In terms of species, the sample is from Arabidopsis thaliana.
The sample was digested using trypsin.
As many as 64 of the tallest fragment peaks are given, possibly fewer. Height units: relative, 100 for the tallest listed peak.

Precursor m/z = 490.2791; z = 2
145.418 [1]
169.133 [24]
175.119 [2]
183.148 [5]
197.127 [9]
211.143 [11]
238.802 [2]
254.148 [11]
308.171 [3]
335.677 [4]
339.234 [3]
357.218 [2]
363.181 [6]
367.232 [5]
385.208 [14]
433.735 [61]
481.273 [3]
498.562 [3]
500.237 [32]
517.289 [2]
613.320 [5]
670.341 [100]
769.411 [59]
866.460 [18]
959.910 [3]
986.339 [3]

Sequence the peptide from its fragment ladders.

The precursor sits at m/z 490.2791 with charge 2+, so the neutral mass is 978.544 Da.

For the y series, read from the C-terminus and start from water plus a proton (19.018):
y1 175.119: +156.101 = R
y3 363.181: +188.062 = a gap consistent with G + M, or S + T
y4 500.237: +137.056 = H
y5 613.320: +113.083 = L/I
y6 670.341: +57.021 = G
y7 769.411: +99.070 = V
y8 866.460: +97.049 = P
From the last y ion to the intact peptide (MH+): 113.09 = L/I

Reading from the N-terminal end, the b series starts at a proton (1.007):
b2 211.143: +210.136 = a gap consistent with L/I + P
b 367.232: +156.089 = a gap consistent with R, or G + V

Reading, N- to C-terminus: LPVGLH(188.062 Da)R (unresolved stretches are given as masses). Leu and Ile weigh the same, so both are written L.

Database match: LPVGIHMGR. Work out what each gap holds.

Gap 188.062 -> MG (188.062)
Calculated mass 978.543 Da; observed 978.544 Da.

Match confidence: confident
Interpreted peaks:
670.341 → y6+
433.735 → y8++
769.411 → y7+
500.237 → y4+
169.133 → internal PV-CO
866.460 → y8+
385.208 → y7++
254.148 → internal PVG
211.143 → b2+
197.127 → internal PV
363.181 → y3+
183.148 → a2+
613.320 → y5+
367.232 → b4+
335.677 → y6++
339.234 → a4+
481.273 → prec-H2O++
308.171 → internal GIH
175.119 → y1+